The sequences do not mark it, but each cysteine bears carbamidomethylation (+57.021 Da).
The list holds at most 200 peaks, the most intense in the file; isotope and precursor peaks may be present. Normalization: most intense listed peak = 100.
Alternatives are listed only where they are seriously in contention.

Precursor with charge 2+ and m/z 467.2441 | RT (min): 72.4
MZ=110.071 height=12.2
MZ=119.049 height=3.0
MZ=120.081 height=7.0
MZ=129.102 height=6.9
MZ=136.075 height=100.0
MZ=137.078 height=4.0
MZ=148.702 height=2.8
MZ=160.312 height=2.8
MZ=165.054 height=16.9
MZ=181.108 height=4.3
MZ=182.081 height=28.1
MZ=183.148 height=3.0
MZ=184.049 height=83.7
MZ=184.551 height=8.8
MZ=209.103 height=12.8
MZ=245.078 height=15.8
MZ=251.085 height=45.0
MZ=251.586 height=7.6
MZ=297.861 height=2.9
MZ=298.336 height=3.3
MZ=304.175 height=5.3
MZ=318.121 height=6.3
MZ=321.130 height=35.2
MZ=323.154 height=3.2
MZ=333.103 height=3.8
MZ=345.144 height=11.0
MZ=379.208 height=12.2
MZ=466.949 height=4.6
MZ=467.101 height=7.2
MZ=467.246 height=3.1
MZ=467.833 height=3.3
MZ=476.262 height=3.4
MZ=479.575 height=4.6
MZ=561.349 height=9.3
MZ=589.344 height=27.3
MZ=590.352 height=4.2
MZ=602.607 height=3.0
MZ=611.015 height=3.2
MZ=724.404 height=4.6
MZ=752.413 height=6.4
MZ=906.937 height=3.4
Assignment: HALGPIYY
Reliability: 99%
Modified residues: none
Elemental formula: C46H64N10O11
Calculated mass: 932.4756 Da
Matched intensity: 45%
Bond coverage: 5 of 7
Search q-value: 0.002
Protein match: Ras-related protein Rab-21 (RAB21, Q9UL25)
Residues: 82-89
Species: Homo sapiens
Neutral mass: 932.474 Da
Labelled peaks: immonium H at 110.071 | immonium Y at 136.075 | immonium Y isotope at 137.078 | a2 at 181.108 | y1 at 182.081 | b2 at 209.103 | b3-H2O at 304.175 | y2 at 345.144 | b4 at 379.208 | p²⁺ at 467.246 | b5 at 476.262 | a6 at 561.349 | b6 at 589.344 | b6 isotope at 590.352 | b7 at 752.413

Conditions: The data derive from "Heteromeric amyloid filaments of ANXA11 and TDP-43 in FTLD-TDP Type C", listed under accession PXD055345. The sample was prepared from Homo sapiens. Recorded for this sample: material: prefrontal cortex, sarkosyl-insoluble filament extract; clinical group: FTLD-TDP type C; extract: sarkosyl-insoluble, chymotrypsin digest; fraction: 5. Peptides were produced with chymotrypsin as the protease. Fragment spectra were generated by HCD and measured on Q Exactive Plus.